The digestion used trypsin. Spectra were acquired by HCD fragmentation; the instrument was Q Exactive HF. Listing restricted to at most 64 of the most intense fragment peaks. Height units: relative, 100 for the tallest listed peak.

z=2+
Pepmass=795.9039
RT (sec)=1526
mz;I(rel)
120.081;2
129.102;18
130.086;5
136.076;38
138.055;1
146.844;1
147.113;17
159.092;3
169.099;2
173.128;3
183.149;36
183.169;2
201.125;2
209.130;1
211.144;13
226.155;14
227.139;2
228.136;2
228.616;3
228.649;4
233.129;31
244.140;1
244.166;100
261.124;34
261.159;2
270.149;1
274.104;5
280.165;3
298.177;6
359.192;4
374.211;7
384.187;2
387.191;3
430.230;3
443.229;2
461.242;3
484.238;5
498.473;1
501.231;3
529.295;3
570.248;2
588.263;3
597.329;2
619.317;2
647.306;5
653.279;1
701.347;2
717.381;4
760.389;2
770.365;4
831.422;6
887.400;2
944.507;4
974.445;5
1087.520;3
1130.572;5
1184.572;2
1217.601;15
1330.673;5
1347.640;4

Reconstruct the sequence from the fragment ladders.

The precursor ion (m/z 795.9039, charge 2+) has a neutral mass of 1589.793 Da.

We read the y series from the C-terminus, starting from water plus a proton (19.018):
y1 147.113: +128.095 = K
y2 244.166: +97.053 = P
y3 359.192: +115.026 = D
y4 430.230: +71.038 = A
y5 529.295: +99.065 = V
y7 717.381: +188.086 = a gap that could be S + T
y8 831.422: +114.041 = N
y9 944.507: +113.085 = L/I
y ion 1130.572: +186.065 = a gap that could be W, or A + D, or E + G
y ion 1217.601: +87.029 = S
Last y -> MH+ (whole peptide): 373.20 = an open gap

b series, N-terminal end first, starting from the mass of a proton (1.007):
b2 261.124: +260.117 = a gap that could be L/I + M(+15.99), or P + Y
b3 374.211: +113.087 = L/I
b4 461.242: +87.031 = S
b ion 647.306: +186.064 = a gap that could be W, or A + D, or E + G
b ion 760.389: +113.083 = L/I
b ion 1347.640: +587.251 = an open gap
Mass difference, last b ion to MH+ minus H2O: 225.15 = a gap that could be K + P

So far the sequence reads <260.117>LS<186.064>LN<188.086>VADPK, with masses in place of the unread parts. Any L could be I.

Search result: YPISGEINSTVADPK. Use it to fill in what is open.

The gap of 260.117 is YP, calculated 260.116.
The gap of 186.064 is GE, calculated 186.064.
The gap of 188.086 is ST, calculated 188.080.
The whole peptide comes to 1589.794 Da, against 1589.793 measured.

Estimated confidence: near certain
Explained peaks:
| m/z | ion |
|---|---|
| 129.102 | y1-H2O |
| 130.086 | y1-NH3 |
| 136.076 | Y immonium |
| 147.113 | y1 |
| 173.128 | int. IS-CO |
| 183.149 | int. PI-CO |
| 201.125 | int. IS |
| 211.144 | int. PI |
| 226.155 | y2-H2O |
| 227.139 | y2-NH3 |
| 228.136 | int. IN |
| 233.129 | a2 |
| 244.166 | y2 |
| 261.124 | b2 |
| 274.104 | int. SGE |
| 280.165 | int. PIS-H2O |
| 298.177 | int. PIS |
| 359.192 | y3 |
| 374.211 | b3 |
| 430.230 | y4 |
| 443.229 | b4-H2O |
| 461.242 | b4 |
| 484.238 | int. PISGE |
| 529.295 | y5 |
| 597.329 | int. PISGEI |
| 647.306 | b6 |
| 717.381 | y7 |
| 760.389 | b7 |
| 831.422 | y8 |
| 944.507 | y9 |
| 1130.572 | y11 |
| 1217.601 | y12 |
| 1347.640 | b13 |